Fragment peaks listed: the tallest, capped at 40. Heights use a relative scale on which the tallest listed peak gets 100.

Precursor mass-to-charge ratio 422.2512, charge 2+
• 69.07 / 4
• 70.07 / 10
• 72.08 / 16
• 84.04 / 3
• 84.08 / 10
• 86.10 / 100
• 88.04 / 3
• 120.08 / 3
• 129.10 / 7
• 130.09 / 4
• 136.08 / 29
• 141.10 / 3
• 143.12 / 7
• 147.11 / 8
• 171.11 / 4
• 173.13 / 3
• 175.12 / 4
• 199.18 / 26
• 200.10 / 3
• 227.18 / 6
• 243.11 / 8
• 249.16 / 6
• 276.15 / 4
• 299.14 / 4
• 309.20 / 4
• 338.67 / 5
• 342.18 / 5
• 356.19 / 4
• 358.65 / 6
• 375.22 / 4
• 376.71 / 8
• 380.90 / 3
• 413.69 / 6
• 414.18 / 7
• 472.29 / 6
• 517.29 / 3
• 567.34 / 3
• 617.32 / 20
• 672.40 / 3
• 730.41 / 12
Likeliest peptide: ILNQVEK 95%
Modified residues: none; Chemical formula: C37H66N10O12; Theoretical neutral mass: 842.4862 Da; Cleavages seen: 5 of 6; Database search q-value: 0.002; Measured neutral mass: 842.488 Da
What each peak is:
• 69.07 / 4 ?
• 70.07 / 10 ?
• 72.08 / 16 imm(V)
• 84.04 / 3 imm(E-18)
• 84.08 / 10 imm(K-17)
• 86.10 / 100 imm(L/I)
• 88.04 / 3 ?
• 120.08 / 3 ?
• 129.10 / 7 y1-18
• 130.09 / 4 y1-17
• 136.08 / 29 ?
• 141.10 / 3 ?
• 143.12 / 7 ?
• 147.11 / 8 y1
• 171.11 / 4 ?
• 173.13 / 3 ?
• 175.12 / 4 ?
• 199.18 / 26 a2
• 200.10 / 3 ?
• 227.18 / 6 b2
• 243.11 / 8 internal NQ
• 249.16 / 6 ?
• 276.15 / 4 y2
• 299.14 / 4 ?
• 309.20 / 4 ?
• 338.67 / 5 ?
• 342.18 / 5 internal NQV
• 356.19 / 4 internal LNQ
• 358.65 / 6 ?
• 375.22 / 4 y3
• 376.71 / 8 ?
• 380.90 / 3 ?
• 413.69 / 6 ?
• 414.18 / 7 ?
• 472.29 / 6 ?
• 517.29 / 3 ?
• 567.34 / 3 ?
• 617.32 / 20 y5
• 672.40 / 3 ?
• 730.41 / 12 y6

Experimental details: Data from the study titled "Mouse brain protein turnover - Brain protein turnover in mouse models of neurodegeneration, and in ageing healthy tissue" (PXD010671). The sample was prepared from Mus musculus. The sample: medium: heavy lysine (13C6-lysine) diet. Peptides were produced with trypsin as the protease. How were the spectra acquired? On Q Exactive, using HCD.